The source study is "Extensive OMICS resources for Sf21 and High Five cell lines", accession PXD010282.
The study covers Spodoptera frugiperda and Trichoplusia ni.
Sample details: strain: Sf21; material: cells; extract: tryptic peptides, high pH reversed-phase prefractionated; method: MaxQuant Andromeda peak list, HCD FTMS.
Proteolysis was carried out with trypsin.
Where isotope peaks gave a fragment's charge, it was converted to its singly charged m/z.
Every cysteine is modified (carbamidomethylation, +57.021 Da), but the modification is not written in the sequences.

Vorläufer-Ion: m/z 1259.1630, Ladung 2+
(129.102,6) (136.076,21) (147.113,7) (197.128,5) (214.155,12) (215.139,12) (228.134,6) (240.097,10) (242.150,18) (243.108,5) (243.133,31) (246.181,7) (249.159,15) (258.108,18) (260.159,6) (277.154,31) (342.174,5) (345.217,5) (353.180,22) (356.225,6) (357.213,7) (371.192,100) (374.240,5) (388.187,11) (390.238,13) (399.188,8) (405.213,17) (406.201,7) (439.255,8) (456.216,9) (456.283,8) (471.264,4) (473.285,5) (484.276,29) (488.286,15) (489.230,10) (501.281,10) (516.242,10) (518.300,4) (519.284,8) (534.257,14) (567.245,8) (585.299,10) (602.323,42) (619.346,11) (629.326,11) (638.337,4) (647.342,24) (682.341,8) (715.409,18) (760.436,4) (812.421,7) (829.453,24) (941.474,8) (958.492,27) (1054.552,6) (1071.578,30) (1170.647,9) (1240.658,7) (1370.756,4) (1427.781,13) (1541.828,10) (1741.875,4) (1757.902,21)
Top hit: LEQLYISENGISVIENLNNQVK
Est. probability: 99%
Modifications: none; Calculated monoisotopic mass: 2516.3122 Da; Precursor error: -0.3 ppm; Matched intensity: 85%; Cleavages seen: 18 of 21; Protein's organism: Spodoptera frugiperda; Precursor neutral mass: 2516.311 Da; Order not shown by the fragments: L1-E2, S7-E8, I11-S12
Peak labels:
  147.113 y1
  246.181 y2
  374.240 y3
  488.286 y4
  602.323 y5
  715.409 y6
  829.453 y7
  958.492 y8
  1071.578 y9
  1170.647 y10
  1370.756 y12
  1427.781 y13
  1541.828 y14
  1757.902 y16
  243.133 b2
  371.192 b3
  484.276 b4
  647.342 b5
  129.102 y1-H2O
  357.213 y3-NH3
  585.299 y5-NH3
  812.421 y7-NH3
  941.474 y8-NH3
  1054.552 y9-NH3
  1240.658 y11-NH3
  353.180 b3-H2O
  629.326 b5-H2O
  215.139 a2
  456.283 a4
  619.346 a5
  214.155 int(QL-CO)
  228.134 int(NL)
  240.097 int(EQ-H2O)
  242.150 int(QL)
  243.108 int(NQ)
  249.159 int(LY-CO)
  258.108 int(EQ)
  277.154 int(LY)
  342.174 int(NLN)
  390.238 int(LYI)
  405.213 int(QLY)
  456.216 int(NLNN)
  518.300 int(QLYI)
  534.257 int(EQLY)
  136.076 imm. Y